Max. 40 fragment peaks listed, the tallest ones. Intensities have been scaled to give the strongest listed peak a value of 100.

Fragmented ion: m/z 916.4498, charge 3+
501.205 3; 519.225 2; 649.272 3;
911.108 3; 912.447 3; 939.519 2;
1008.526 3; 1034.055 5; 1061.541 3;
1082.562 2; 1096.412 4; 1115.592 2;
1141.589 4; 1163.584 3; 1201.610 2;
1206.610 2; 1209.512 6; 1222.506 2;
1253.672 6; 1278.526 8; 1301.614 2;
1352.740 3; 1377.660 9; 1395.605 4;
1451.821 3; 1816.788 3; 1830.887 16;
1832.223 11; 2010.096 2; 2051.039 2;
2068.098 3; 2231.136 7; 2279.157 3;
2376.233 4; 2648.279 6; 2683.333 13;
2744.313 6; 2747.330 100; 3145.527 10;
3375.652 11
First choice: (cam)-RM(ox)PC(cam)AEDYLSVVLNQLC(cam)VLHEK - outside chance; RM(ox)PC(cam)AE(cam)DYLSVVLNQLC(cam)VLHEK - outside chance; RM(ox)PC(cam)AED(cam)YLSVVLNQLC(cam)VLHEK - outside chance
Same sequence; the site is what is uncertain.
Precursor neutral mass: 2746.328 Da
What each peak is for the leading candidate:
501.205 3 = unknown; 519.225 2 = unknown; 649.272 3 = unknown;
911.108 3 = unknown; 912.447 3 = unknown; 939.519 2 = unknown;
1008.526 3 = y8-H2O; 1034.055 5 = unknown; 1061.541 3 = unknown;
1082.562 2 = unknown; 1096.412 4 = b8; 1115.592 2 = unknown;
1141.589 4 = unknown; 1163.584 3 = unknown; 1201.610 2 = unknown;
1206.610 2 = unknown; 1209.512 6 = b9; 1222.506 2 = unknown;
1253.672 6 = y10; 1278.526 8 = b10-H2O; 1301.614 2 = unknown;
1352.740 3 = y11; 1377.660 9 = unknown; 1395.605 4 = b11;
1451.821 3 = y12; 1816.788 3 = unknown; 1830.887 16 = unknown;
1832.223 11 = unknown; 2010.096 2 = unknown; 2051.039 2 = unknown;
2068.098 3 = unknown; 2231.136 7 = unknown; 2279.157 3 = unknown;
2376.233 4 = unknown; 2648.279 6 = unknown; 2683.333 13 = unknown;
2744.313 6 = unknown; 2747.330 100 = precursor; 3145.527 10 = unknown;
3375.652 11 = unknown

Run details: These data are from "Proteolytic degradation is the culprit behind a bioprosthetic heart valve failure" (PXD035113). Origin (species): Homo sapiens. Proteins were cut into peptides with trypsin. MS used: maXis.